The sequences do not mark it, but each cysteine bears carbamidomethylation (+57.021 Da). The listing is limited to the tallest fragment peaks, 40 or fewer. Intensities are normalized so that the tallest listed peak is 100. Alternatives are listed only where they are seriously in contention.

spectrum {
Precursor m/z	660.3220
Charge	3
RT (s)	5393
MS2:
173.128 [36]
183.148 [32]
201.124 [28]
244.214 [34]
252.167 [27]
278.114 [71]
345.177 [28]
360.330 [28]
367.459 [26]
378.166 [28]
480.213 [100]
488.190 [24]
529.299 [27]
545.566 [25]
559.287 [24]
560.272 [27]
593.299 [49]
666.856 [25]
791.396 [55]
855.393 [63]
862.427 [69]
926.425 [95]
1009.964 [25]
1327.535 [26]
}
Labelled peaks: y4 at 480.213, y8 at 926.425, b2 at 278.114, y8-64 at 862.427, y7 at 855.393, b7 at 791.396, y5 at 593.299, VT-28 internal at 173.128, VT internal at 201.124, VDY internal at 378.166, y3-64 at 345.177, y5-64 at 529.299, b5-17 at 560.272, b5-18 at 559.287
What it could be:
1) YNVTVVDYVADFIAM(ox)DK	90%
Formula: C90H135N19O29S
Neutral mass: 1977.944 Da

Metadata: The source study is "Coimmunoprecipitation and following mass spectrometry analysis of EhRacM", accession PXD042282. The sample was prepared from Entamoeba histolytica HM-1:IMSS. Sample details: strain: HM-1:IMSS; material: trophozoites; genotype: HA-EhRacM overexpression; treatment: DSP crosslinking; medium: BIS medium; extract: anti-HA co-immunoprecipitation eluate. For digestion, trypsin was used. Run on Orbitrap Fusion Lumos.